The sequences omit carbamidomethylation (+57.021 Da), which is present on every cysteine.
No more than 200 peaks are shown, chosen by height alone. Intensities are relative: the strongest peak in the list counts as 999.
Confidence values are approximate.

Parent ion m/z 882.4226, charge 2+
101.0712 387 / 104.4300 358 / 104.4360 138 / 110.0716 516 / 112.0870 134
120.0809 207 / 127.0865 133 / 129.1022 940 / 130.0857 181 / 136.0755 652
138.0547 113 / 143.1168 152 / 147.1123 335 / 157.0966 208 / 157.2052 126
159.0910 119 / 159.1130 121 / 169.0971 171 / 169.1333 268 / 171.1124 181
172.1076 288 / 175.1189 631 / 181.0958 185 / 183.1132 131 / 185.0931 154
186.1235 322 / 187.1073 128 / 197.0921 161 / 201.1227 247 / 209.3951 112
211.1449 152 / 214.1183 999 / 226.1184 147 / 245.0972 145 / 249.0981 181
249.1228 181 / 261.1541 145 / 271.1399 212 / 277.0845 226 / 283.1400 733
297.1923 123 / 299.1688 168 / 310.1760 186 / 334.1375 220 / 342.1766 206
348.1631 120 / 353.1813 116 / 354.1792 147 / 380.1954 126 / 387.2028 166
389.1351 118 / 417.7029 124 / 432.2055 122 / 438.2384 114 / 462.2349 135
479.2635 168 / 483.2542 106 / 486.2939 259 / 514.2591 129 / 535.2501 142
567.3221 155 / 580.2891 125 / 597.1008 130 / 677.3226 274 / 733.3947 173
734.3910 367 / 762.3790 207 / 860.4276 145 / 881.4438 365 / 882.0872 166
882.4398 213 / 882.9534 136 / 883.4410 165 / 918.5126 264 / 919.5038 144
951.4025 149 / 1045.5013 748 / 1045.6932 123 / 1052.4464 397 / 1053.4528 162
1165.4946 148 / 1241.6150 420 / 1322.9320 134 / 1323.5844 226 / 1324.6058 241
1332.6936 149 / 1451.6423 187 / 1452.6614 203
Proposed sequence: VNVGAGTITCNYD(-18.01)GVNK 85%
Molecular formula: C74H118N22O26S
Monoisotopic mass: 1762.8308 Da
Source protein: Bifunctional protein GlmU (glmU, Q7WE21)
Protein positions: 377-393
Protein's organism: Bordetella bronchiseptica
Residues the ladder does not order: V1-N2, G4-A5, G6-I8, C10-N11, D13-V15
Matched peaks:
y1-H2O	129.1022
y1-NH3	130.0857
Imm-Y	136.0755
y1	147.1123
a2	186.1235
b2-NH3	197.0921
b2	214.1183
y2	261.1541
internal NVG	271.1399
internal NVGA	342.1766
b4-NH3	353.1813
y5	514.2591
y6	677.3226
y8	951.4025
y9	1052.4464
y9 13C	1053.4528
y12	1323.5844
y14	1451.6423

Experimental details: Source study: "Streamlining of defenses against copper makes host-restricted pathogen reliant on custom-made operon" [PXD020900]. Organism(s): Bordetella bronchiseptica. Experimental condition: material: cells; medium: Stainer-Scholte medium. The protein sample was treated with trypsin for digestion. The mass spectrometer used for acquisition was Q Exactive.